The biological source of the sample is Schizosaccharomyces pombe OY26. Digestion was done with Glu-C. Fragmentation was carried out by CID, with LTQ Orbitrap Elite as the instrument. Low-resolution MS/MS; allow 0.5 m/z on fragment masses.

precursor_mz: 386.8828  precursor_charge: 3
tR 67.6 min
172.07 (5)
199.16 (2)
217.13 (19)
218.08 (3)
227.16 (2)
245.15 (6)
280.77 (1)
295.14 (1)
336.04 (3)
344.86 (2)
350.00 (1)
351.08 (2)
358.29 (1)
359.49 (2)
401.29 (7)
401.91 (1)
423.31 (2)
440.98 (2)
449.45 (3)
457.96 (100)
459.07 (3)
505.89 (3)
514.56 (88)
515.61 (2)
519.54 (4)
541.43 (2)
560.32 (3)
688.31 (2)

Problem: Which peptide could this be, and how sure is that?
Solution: MLILQHKFE
Match probability: 0.99

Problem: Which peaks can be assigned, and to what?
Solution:
217.13  a2
245.15  b2
344.86  y5^2
401.29  y6^2
423.31  y3
457.96  y7^2
514.56  y8^2
560.32  y4
688.31  y5

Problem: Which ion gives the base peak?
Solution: m/z 457.96 is identified as y7^2, representing the last 7 residues (ILQHKFE), charge 2+.

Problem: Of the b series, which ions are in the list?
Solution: b2.